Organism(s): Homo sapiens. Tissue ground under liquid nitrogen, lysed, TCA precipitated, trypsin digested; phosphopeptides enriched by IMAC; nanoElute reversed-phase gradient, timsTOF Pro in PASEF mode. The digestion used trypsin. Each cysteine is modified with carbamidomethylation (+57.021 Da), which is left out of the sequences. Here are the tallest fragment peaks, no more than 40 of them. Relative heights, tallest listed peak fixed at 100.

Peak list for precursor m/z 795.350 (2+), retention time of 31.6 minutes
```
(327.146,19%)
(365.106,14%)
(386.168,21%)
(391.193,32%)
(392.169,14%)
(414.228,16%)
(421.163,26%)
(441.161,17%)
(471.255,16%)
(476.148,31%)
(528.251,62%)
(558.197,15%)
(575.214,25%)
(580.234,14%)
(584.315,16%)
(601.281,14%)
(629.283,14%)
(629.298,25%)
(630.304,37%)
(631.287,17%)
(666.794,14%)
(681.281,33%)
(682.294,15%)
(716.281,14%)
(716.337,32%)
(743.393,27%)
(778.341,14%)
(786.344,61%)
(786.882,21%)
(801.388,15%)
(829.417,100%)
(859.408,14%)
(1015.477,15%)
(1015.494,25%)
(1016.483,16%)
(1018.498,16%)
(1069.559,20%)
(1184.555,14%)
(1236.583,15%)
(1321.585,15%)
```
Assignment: EVCDAWSLTHSER (firm, 99%)
Modified residues: only the fixed ones; Formula: C66H100N20O24S; Protein: Engulfment and cell motility protein 3 (ELMO3, Q96BJ8); Residues: 36-48; Residues whose order the peaks leave open: E1-C3, D4-A5, S7-L8, S11-R13
Explained peaks: 391.193 -> y3 | 528.251 -> y4 | 575.214 -> b5 | 601.281 -> y10^2+ | 629.298 -> y5 | 786.344 -> parent-H2O^2+ | 829.417 -> y7 | 1015.494 -> y8